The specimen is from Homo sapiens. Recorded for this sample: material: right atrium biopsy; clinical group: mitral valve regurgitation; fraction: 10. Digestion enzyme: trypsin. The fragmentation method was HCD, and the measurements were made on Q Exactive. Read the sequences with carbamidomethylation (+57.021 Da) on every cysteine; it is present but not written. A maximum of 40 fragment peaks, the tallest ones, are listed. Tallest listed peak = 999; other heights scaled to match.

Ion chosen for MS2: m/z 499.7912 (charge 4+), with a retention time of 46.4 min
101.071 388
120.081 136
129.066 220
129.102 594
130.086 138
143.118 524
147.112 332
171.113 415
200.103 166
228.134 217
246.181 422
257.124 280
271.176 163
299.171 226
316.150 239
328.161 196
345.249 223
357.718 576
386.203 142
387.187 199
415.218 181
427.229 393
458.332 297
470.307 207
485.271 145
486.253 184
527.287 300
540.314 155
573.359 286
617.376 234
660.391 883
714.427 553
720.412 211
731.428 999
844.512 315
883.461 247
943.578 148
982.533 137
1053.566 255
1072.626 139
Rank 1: VAGAQIQGAKEVLASDLVVK
How sure: 99%
Mods: none | Monoisotopic mass: 1995.1364 Da | Explained intensity: 80% | Cleavages seen: 15 of 19 | Taxon: Homo sapiens
Peak identities:
m/z 101.071: imm Q
m/z 129.066: internal-AG
m/z 129.102: y1-H2O
m/z 130.086: y1-NH3
m/z 143.118: a2
m/z 147.112: y1
m/z 171.113: b2
m/z 200.103: internal-AQ
m/z 228.134: b3
m/z 246.181: y2
m/z 257.124: internal-GAQ
m/z 271.176: a4
m/z 299.171: b4
m/z 316.150: internal-SDL
m/z 328.161: internal-AGAQ
m/z 345.249: y3
m/z 386.203: internal-GAKE
m/z 387.187: internal-LASD
m/z 415.218: internal-SDLV
m/z 427.229: b5
m/z 458.332: y4
m/z 527.287: b11++
m/z 540.314: b6
m/z 573.359: y5
m/z 660.391: y6
m/z 720.412: y14-NH3++
m/z 731.428: y7
m/z 844.512: y8
m/z 943.578: y9
m/z 1053.566: b11
m/z 1072.626: y10